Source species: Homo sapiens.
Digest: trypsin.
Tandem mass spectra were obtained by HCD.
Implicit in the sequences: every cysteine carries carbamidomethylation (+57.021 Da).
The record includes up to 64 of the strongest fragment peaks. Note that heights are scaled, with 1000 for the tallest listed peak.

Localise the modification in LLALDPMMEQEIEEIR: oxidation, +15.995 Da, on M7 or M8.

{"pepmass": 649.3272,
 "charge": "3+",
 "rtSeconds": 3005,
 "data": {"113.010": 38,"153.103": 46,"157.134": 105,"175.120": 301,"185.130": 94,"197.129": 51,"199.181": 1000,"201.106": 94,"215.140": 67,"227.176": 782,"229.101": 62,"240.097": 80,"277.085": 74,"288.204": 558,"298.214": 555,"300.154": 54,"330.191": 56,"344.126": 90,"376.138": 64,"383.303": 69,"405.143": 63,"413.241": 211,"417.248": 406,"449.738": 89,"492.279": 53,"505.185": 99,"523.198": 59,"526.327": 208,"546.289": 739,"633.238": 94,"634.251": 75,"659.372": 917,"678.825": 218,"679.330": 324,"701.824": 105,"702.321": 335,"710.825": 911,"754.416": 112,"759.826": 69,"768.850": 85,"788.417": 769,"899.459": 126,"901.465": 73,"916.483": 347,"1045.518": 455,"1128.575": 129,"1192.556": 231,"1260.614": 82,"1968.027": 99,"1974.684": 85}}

There is a fit between b7 at 754.416 and y9 at 1192.556 and M8, and none between b7 at 754.416 and y9 at 1192.556 and M7. Answer: M8 (LLALDPMM[Oxidation]EQEIEEIR).

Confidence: 98%
Marked peaks: y1 +R = 175.120; y2 +I = 288.204; y3 +E = 417.248; y4 +E = 546.289; y5 +I = 659.372; y5++ = 330.191; y6 +E = 788.417; y7 +Q = 916.483; y8 +E = 1045.518; y9 +M[Oxidation] = 1192.556; y11++ +PM = 710.825; b2 +LL = 227.176; b3 +A = 298.214; b5 +LD = 526.327; b7 +PM = 754.416; b8 +M[Oxidation] = 901.465; y7-NH3 = 899.459; y7-H2O++ = 449.738; y11-CH4SO++ = 678.825; y11-H2O++ = 701.824; y11-NH3++ = 702.321; y12-NH3++ = 759.826; a2 = 199.181; internal LA-CO = 157.134; internal LA = 185.130; internal PM-CO = 201.106; internal PM = 229.101; internal M[Oxidation]E = 277.085; internal ALD = 300.154; internal DPM = 344.126; internal PMM[Oxidation] = 376.138; internal M[Oxidation]EQ = 405.143; internal LALD = 413.241; internal PMM[Oxidation]EQ = 633.238; y11-CH4SO++ iso1 = 679.330